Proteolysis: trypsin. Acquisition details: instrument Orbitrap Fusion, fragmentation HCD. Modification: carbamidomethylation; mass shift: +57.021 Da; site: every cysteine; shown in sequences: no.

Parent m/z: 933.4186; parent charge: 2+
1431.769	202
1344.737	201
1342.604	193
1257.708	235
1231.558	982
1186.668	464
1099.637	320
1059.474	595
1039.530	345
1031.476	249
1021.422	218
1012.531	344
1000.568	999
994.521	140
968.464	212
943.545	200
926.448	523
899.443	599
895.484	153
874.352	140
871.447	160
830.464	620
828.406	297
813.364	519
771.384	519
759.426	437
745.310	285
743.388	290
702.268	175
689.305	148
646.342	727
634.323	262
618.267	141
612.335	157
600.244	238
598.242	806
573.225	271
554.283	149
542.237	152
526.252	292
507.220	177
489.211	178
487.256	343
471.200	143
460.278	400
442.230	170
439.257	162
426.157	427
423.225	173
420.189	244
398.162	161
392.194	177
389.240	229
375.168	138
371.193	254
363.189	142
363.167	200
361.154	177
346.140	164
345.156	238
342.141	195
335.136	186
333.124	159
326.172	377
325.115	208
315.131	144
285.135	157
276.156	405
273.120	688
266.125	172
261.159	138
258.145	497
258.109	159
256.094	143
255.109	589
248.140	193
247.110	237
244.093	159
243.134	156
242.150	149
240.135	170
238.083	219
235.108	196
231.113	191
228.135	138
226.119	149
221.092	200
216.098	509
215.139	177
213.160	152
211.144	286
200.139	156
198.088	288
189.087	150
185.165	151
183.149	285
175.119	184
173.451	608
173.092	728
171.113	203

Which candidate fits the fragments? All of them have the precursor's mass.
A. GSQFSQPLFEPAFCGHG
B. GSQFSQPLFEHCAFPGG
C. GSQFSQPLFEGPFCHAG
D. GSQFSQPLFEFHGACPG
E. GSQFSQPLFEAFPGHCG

Result: D, GSQFSQPLFEFHGACPG. A count of matched b and y ions gives 7 for A, 7 for B, 7 for C, 10 for D and 7 for E.

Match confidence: 99%
Labelled peaks: 173.092: y2; 255.109: b3-H2O; 256.094: b3-NH3; 273.120: b3; 333.124: y3; 392.194: a4; 420.189: b4; 489.211: b5-H2O; 507.220: b5; 598.242: y6; 745.310: y7; 874.352: y8; 1021.422: y9; 1231.558: y11